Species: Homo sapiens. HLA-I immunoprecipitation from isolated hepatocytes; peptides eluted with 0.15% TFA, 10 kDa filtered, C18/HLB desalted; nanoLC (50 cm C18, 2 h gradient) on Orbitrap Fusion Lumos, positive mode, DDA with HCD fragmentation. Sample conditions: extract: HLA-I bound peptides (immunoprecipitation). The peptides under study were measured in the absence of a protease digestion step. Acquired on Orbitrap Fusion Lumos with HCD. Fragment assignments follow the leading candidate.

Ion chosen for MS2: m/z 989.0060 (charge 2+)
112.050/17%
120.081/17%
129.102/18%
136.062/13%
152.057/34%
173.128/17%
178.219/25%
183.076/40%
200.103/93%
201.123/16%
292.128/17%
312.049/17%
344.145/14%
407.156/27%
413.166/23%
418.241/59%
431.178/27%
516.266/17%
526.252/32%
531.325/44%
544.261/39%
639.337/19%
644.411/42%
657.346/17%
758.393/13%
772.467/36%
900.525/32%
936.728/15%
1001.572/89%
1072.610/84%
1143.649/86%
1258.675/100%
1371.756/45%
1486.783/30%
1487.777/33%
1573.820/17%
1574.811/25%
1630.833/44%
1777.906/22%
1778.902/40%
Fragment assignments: immonium F at 120.081; internal LS-CO at 173.128; b2-NH3 at 183.076; b2 at 200.103; internal LS at 201.123; internal FGS at 292.128; internal DLD at 344.145; internal FGSD at 407.156; y4 at 418.241; internal SDLD at 431.178; y5 at 531.325; y6 at 644.411; y7 at 772.467; y8 at 900.525; y9 at 1001.572; y10 at 1072.610; y11 at 1143.649; y12 at 1258.675; y13 at 1371.756; y14 at 1486.783; y14 isotope at 1487.777; y15 at 1573.820; y15 isotope at 1574.811; y16 at 1630.833; y17 at 1777.906; y17 isotope at 1778.902
Ranking:
1) AQFGSDLDAATQQLLSRGV, 99%
Mods: none
Monoisotopic mass: 1975.9963 Da
Error: +0.6 ppm